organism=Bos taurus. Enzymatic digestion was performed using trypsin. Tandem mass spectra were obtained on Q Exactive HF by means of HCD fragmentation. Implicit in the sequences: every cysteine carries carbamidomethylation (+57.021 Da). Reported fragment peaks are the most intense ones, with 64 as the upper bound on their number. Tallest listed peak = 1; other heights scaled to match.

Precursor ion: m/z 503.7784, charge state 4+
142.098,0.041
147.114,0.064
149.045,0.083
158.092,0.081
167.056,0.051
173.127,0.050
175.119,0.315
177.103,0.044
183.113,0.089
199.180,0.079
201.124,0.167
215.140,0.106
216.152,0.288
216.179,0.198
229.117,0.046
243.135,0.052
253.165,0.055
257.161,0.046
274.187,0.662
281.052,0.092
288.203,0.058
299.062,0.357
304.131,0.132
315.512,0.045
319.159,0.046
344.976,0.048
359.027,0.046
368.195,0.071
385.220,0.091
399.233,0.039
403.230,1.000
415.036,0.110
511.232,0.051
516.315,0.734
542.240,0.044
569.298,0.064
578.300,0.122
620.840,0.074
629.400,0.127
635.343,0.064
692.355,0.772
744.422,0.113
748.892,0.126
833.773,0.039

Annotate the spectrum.
y3 (403.23), b11^2 (692.36), y4 (516.32), y2 (274.19), y1 (175.12), SL internal (201.12), y5 (629.40), b12^2 (748.89), b9^2 (578.30), y6 (744.42), LE-CO internal (215.14), y3-H2O (385.22), SL-H2O internal (183.11), y1-NH3 (158.09), b9-H2O^2 (569.30), b2-NH3 (253.17), LE internal (243.14), SL-CO internal (173.13), LD internal (229.12), y2-NH3 (257.16), b3 (399.23)

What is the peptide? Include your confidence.
LREWTRPESLDLLEVR
Assignment confidence: confident, 99%

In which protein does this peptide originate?
Leukocyte elastase inhibitor (SERPINB1, Q1JPB0), residues 254 to 269.

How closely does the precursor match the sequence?
The calculated m/z is 503.7785, so the error is -0.3 ppm.

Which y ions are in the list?
y1, y2, y3, y4, y5 and y6.

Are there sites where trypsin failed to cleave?
Yes: after R2 (1 in all).